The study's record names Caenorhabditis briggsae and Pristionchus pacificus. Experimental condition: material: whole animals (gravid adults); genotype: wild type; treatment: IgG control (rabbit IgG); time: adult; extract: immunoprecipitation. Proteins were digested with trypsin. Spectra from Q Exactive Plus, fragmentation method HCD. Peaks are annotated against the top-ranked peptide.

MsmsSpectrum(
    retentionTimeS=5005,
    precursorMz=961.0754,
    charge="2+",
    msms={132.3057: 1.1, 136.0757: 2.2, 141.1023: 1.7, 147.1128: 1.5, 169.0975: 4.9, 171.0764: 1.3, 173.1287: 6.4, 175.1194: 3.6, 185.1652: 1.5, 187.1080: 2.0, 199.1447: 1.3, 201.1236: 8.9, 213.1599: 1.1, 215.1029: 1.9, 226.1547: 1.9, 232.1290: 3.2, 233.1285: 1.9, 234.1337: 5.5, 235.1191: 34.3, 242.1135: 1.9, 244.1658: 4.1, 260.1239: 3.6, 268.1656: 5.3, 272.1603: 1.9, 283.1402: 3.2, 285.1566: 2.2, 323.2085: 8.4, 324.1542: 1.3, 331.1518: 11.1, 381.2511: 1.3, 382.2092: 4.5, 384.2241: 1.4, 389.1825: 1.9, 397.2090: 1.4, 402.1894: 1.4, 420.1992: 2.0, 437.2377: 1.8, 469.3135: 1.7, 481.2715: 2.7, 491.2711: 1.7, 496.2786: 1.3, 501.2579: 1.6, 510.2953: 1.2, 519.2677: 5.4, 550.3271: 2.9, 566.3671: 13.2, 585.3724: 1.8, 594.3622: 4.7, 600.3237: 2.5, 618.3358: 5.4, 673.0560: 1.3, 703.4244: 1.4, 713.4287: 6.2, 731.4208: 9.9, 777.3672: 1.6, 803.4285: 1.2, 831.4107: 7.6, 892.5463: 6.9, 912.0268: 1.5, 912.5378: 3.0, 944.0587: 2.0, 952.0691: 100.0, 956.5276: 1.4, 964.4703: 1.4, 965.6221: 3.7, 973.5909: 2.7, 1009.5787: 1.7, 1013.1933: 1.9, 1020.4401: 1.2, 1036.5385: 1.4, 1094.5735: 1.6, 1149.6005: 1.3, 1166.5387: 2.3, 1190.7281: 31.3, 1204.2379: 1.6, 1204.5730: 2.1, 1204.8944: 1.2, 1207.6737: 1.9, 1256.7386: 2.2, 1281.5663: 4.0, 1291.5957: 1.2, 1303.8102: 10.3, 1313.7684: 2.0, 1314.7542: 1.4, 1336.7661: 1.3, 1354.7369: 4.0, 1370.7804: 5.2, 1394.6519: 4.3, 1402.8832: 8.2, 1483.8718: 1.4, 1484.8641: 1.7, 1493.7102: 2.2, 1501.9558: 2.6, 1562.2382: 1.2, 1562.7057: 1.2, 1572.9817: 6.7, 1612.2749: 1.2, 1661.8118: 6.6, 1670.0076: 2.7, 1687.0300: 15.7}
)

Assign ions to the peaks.
175.1194 = y1; 585.3724 = y5; 965.6221 = y9; 1190.7281 = y11; 1303.8102 = y12; 1402.8832 = y13; 1501.9558 = y14; 1572.9817 = y15; 1687.0300 = y16; 892.5463 = y17 2+; 235.1191 = b2; 420.1992 = b4; 519.2677 = b5; 618.3358 = b6; 731.4208 = b7; 956.5276 = b9; 1336.7661 = b13; 1670.0076 = y16-NH3; 331.1518 = b3-H2O; 402.1894 = b4-H2O; 501.2579 = b5-H2O; 600.3237 = b6-H2O; 491.2711 = a5; 703.4244 = a7; 952.0691 = p-H2O 2+; 169.0975 = internal VS-H2O; 185.1652 = internal VL-CO; 187.1080 = internal VS; 199.1447 = internal VV; 213.1599 = internal VL; 283.1402 = internal PNA; 285.1566 = internal NAV; 381.2511 = internal PIAV; 382.2092 = internal PNAV; 384.2241 = internal NAVV; 594.3622 = internal PNAVVL

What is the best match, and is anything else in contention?
1. HPNAVVLPQPIAVSPLIR (0.99)

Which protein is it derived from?
ATP synthase F(0) complex subunit e, mitochondrial (WBGene00091623, A0A454XXD8, Pristionchus pacificus), residues 6 to 23.

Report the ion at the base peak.
m/z 952.0691: p-H2O 2+, the whole peptide after loss of water.

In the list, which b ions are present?
b2, b4, b5, b6, b7, b9 and b13.